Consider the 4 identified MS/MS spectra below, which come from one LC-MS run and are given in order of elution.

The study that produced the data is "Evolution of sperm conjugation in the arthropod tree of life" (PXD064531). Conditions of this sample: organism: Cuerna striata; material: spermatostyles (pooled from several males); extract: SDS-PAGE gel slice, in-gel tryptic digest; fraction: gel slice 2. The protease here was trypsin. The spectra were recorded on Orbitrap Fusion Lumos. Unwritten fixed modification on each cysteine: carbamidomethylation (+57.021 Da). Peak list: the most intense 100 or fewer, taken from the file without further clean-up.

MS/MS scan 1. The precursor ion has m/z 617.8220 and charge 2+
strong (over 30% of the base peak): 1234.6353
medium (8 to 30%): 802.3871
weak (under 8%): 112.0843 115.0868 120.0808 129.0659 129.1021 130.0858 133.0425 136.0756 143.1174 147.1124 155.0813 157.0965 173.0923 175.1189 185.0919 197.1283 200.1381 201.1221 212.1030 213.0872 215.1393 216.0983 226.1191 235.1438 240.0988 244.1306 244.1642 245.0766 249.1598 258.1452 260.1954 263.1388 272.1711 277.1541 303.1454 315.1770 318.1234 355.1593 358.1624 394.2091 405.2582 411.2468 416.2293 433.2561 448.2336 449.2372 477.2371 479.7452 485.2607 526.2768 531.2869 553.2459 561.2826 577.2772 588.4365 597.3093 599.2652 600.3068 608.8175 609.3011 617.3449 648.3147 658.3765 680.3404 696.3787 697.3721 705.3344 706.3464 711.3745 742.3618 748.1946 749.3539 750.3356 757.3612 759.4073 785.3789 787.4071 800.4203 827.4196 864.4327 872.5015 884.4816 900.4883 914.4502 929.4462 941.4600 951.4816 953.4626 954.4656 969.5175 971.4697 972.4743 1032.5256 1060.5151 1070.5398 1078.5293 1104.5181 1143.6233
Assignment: LYRPGAELCR [strong]
Elemental formula: C53H87N17O15S; Bond coverage: 9 of 9; Protein match: Tektin (g.25433, A0A1B6GWJ6); Precursor neutral mass: 1233.629 Da
Peak identities:
- 175.1189: y1
- 448.2336: y3
- 577.2772: y4
- 648.3147: y5
- 705.3344: y6
- 802.3871: y7
- 479.7452: y8 2+
- 561.2826: y9 2+
- 277.1541: b2
- 433.2561: b3
- 787.4071: b7
- 394.2091: b7 2+
- 900.4883: b8
- 1060.5151: b9
- 318.1234: y2-NH3
- 941.4600: y8-NH3
- 1104.5181: y9-NH3
- 416.2293: b3-NH3
- 249.1598: a2
- 405.2582: a3
- 872.5015: a8
- 1032.5256: a9
- 608.8175: prec-H2O 2+
- 1234.6353: prec
- 226.1191: int PGA
- 355.1593: int PGAE
- 133.0425: imm(C(cam))
- 136.0756: imm(Y)
- 449.2372: y3 13C
Likely also present: YVGSMVADVHR (2+), giving b2 263.1388, y3 411.2468, y4 526.2768, y5 597.3093, y6 696.3787, y7 827.4196, y8 914.4502, y9 971.4697, y10 1070.5398

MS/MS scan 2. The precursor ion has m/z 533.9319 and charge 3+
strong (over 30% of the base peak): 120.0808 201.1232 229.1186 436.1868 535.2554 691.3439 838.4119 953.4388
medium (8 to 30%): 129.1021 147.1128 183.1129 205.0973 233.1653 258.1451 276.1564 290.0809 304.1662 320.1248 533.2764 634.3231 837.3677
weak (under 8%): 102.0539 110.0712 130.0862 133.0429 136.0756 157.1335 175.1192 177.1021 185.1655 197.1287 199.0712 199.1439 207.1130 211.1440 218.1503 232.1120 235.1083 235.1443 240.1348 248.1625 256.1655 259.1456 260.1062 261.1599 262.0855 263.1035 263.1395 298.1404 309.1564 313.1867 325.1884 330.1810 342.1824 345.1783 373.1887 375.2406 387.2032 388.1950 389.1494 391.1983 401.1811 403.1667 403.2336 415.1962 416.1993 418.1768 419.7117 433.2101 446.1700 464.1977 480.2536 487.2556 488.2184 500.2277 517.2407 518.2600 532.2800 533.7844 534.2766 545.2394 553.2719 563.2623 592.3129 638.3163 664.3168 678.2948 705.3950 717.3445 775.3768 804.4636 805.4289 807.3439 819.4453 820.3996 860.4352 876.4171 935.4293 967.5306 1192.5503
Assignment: FLFSTQTHGESFAK [very strong]
Elemental formula: C74H106N18O22; Bond coverage: 9 of 13; Protein match: MTOR-associated protein MEAK7 (g.12398, A0A1B6FQ88); Precursor neutral mass: 1598.774 Da
Peak identities:
- 147.1128: y1
- 218.1503: y2
- 183.1129: y3 2+
- 638.3163: y6
- 775.3768: y7
- 388.1950: y7 2+
- 876.4171: y8
- 553.2719: y10 2+
- 1192.5503: y11
- 261.1599: b2
- 129.1021: y1-H2O
- 130.0862: y1-NH3
- 201.1232: y2-NH3
- 233.1653: a2
- 102.0539: imm(E)
- 110.0712: imm(H)
- 120.0808: imm(F)
Likely also present: LDFGVVCEK (2+), giving b2 229.1186, y2 276.1564, b4 433.2101, y3 436.1868, b5 532.2800, y4 535.2554, y5 634.3231, y6 691.3439, y7 838.4119, y8 953.4388

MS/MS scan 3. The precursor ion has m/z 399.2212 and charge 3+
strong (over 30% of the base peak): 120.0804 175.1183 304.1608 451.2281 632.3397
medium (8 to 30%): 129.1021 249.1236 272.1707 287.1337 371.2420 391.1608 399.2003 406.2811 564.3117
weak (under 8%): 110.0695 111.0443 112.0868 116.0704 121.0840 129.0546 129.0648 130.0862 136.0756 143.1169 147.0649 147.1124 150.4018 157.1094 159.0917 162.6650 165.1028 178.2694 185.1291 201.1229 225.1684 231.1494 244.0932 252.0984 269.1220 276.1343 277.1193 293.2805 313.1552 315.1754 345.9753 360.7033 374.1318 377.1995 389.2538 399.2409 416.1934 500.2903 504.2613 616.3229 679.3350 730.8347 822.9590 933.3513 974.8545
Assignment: KLFQDLFER [very strong]
Elemental formula: C56H86N14O15; Bond coverage: 6 of 8; Precursor neutral mass: 1194.642 Da
Peak identities:
- 175.1183: y1
- 304.1608: y2
- 451.2281: y3
- 564.3117: y4
- 679.3350: y5
- 389.2538: b3
- 632.3397: b5
- 157.1094: y1-H2O
- 287.1337: y2-NH3
- 371.2420: b3-H2O
- 244.0932: int QD
- 249.1236: int FE-CO
- 276.1343: int FQ
- 277.1193: int FE
- 391.1608: int FQD
- 112.0868: imm(R-NH3)
- 120.0804: imm(F)
- 121.0840: imm(F) 13C

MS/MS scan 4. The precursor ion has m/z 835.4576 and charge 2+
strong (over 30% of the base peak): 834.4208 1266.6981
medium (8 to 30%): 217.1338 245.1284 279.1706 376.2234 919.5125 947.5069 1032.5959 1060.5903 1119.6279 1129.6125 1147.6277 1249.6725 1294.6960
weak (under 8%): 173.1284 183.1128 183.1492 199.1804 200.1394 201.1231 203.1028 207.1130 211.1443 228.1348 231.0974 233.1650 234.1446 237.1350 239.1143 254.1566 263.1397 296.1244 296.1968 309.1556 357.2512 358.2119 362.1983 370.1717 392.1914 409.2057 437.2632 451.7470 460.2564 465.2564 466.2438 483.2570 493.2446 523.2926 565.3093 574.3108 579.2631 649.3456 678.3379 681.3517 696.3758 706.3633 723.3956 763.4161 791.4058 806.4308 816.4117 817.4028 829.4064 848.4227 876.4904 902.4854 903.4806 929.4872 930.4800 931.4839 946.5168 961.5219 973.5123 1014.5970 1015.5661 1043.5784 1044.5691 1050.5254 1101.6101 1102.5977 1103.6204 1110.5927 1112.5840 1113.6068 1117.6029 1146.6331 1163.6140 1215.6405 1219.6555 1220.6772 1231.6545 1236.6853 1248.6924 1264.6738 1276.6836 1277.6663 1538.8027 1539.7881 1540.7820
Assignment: RPPNPSGQIISFPFL [very strong]
Elemental formula: C79H120N20O20; Bond coverage: 9 of 14; Protein match: Sperm microtubule inner protein 1 C-terminal domain-containing protein (g.10723, A0A1B6GT02); Precursor neutral mass: 1668.901 Da
Peak identities:
- 279.1706: y2
- 376.2234: y3
- 523.2926: y4
- 465.2564: b4
- 649.3456: b6
- 706.3633: b7
- 947.5069: b9
- 1060.5903: b10
- 1147.6277: b11
- 574.3108: b11 2+
- 1294.6960: b12
- 696.3758: b13 2+
- 1538.8027: b14
- 358.2119: y3-H2O
- 237.1350: b2-NH3
- 816.4117: b8-H2O
- 817.4028: b8-NH3
- 409.2057: b8-NH3 2+
- 929.4872: b9-H2O
- 930.4800: b9-NH3
- 1129.6125: b11-H2O
- 565.3093: b11-H2O 2+
- 1276.6836: b12-H2O
- 1277.6663: b12-NH3
- 437.2632: a4
- 919.5125: a9
- 1032.5959: a10
- 1119.6279: a11
- 1266.6981: a12
- 309.1556: int PPN
- 370.1717: int PSGQ
- 483.2570: int PSGQI
- 493.2446: int PPNPS
- 931.4839: b9-NH3 13C